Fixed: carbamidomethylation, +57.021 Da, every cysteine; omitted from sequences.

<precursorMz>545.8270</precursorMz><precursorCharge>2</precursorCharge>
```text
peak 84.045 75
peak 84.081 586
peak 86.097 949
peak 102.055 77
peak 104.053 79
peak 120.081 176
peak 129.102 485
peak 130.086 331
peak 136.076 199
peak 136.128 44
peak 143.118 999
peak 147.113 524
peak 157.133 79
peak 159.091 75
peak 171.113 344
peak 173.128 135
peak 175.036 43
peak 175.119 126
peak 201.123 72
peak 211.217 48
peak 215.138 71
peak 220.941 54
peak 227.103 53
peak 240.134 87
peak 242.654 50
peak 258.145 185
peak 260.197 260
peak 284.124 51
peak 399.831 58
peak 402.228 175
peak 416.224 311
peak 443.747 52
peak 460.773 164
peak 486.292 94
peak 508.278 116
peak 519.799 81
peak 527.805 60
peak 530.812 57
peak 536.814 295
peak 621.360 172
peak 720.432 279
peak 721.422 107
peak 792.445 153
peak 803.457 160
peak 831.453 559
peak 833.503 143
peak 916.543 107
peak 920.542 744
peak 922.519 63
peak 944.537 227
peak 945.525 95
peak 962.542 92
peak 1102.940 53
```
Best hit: AVSLVLPELK with a sodium ion in place of a proton (+21.982 Da) (unlocalised) (90%)
Protein: Glyceraldehyde-3-phosphate dehydrogenase (BATR1942_14955, A0ABM5M1G9)
Protein positions: 215-224
Observed mass: 1089.639 Da
Matched peaks:
* 84.081 = imm K-NH3
* 86.097 = imm L/I
* 129.102 = y1-H2O
* 130.086 = y1-NH3
* 143.118 = a2
* 147.113 = y1
* 171.113 = b2
* 173.128 = int SL-CO
* 201.123 = int SL
* 240.134 = b3-H2O
* 258.145 = b3
* 260.197 = y2
* 460.773 = y8^2
* 508.278 = y4
* 536.814 = prec-H2O^2
* 621.360 = y5
* 720.432 = y6
* 803.457 = a8
* 831.453 = b8
* 833.503 = y7
* 916.543 = a9
* 920.542 = y8
* 944.537 = b9

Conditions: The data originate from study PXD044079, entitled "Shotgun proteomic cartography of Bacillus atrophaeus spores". Organism: Bacillus atrophaeus ATCC 9372. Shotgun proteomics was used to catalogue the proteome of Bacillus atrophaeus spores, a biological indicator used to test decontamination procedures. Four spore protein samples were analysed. Conditions of this sample: strain: ATCC 9372; material: spores; extract: SDS-PAGE single band, trypsin digest. The protease here was trypsin. Measurements were performed with Q Exactive HF as the instrument.